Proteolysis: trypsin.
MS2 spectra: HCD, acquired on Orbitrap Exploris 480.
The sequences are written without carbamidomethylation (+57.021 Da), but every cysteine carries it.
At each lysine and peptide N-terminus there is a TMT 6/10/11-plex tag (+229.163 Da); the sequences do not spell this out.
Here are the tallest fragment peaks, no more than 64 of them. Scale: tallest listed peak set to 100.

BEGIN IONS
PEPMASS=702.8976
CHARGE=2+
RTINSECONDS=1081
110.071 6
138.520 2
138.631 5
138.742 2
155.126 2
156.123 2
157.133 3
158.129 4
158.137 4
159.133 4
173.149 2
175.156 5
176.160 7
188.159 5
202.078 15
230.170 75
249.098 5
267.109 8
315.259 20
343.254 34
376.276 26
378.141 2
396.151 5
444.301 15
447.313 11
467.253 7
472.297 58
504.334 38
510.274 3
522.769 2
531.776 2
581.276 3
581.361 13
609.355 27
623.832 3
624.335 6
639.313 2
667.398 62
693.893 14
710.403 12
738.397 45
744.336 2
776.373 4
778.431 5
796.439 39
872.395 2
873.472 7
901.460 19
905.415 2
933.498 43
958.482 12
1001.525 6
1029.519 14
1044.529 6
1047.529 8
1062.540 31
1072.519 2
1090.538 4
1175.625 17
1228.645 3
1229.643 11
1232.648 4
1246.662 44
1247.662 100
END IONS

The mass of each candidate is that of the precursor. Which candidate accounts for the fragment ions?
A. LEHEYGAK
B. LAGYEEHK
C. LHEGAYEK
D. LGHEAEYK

A (LEHEYGAK). Ion matches (b and y): 16 for A, 5 for B, 7 for C and 5 for D.

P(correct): 0.99
Annotated peaks: [(110.07, "imm H"), (230.17, "whole tag"), (249.10, "internal EH-H2O"), (267.11, "internal EH"), (315.26, "a1"), (343.25, "b1"), (376.28, "y1"), (378.14, "internal EHE-H2O"), (396.15, "internal EHE"), (444.30, "a2"), (447.31, "y2"), (467.25, "y6(2+)"), (472.30, "b2"), (504.33, "y3"), (522.77, "y7-H2O(2+)"), (531.78, "y7(2+)"), (581.36, "a3"), (609.36, "b3"), (667.40, "y4"), (693.89, "parent-H2O(2+)"), (710.40, "a4"), (738.40, "b4"), (778.43, "y5-H2O"), (796.44, "y5"), (873.47, "a5"), (901.46, "b5"), (933.50, "y6"), (958.48, "b6"), (1001.53, "a7"), (1029.52, "b7"), (1044.53, "y7-H2O"), (1062.54, "y7")]